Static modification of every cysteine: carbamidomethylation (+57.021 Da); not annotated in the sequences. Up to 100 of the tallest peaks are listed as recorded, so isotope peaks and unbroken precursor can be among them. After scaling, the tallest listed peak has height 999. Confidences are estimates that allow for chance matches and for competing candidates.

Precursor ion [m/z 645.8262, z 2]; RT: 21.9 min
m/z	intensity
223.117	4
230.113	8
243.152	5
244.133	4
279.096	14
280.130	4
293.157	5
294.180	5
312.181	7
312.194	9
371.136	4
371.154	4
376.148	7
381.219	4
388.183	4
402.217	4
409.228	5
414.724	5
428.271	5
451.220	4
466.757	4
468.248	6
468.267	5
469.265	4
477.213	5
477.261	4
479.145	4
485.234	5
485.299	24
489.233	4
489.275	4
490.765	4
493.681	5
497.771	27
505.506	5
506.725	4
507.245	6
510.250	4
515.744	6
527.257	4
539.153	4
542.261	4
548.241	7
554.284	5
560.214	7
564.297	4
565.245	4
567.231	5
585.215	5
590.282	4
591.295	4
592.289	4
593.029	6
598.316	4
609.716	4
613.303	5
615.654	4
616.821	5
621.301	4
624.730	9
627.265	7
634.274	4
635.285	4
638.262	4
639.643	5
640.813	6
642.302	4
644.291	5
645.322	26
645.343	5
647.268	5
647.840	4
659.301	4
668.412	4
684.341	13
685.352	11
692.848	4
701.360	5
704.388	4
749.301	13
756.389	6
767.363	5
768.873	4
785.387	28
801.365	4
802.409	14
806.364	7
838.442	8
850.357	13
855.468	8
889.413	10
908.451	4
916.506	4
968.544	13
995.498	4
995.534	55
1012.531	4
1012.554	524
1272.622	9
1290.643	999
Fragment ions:
- 279.096: b2
- 294.180: internal PLT-H2O
- 312.194: internal PLT
- 371.154: internal SEGP
- 376.148: b3
- 428.271: y3
- 468.267: y4-NH3
- 485.299: y4
- 489.233: b4
- 497.771: y9-H2O++
- 564.297: y10++
- 590.282: b5
- 659.301: b6-H2O
- 684.341: y6-NH3
- 701.360: y6
- 785.387: y7-NH3
- 802.409: y7
- 806.364: b7
- 995.534: y9-NH3
- 1012.554: y9
- 1290.643: precursor
ID: YDPLTSEGPRR
Match confidence: fairly high
Other contenders: none close
Calculated monoisotopic mass: 1289.6364 Da
Precursor error: +1.1 ppm
From protein: TonB1 protein (tonB1, A0A0H3C912)
Location: 12-22
Organism: Caulobacter vibrioides
Order taken from the database: S6-E7, P9-R11

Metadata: The sample was sourced from Caulobacter vibrioides NA1000. The sample: strain: NA1000; material: whole cells. Enzyme: trypsin. Mass spectrometer used: timsTOF Pro.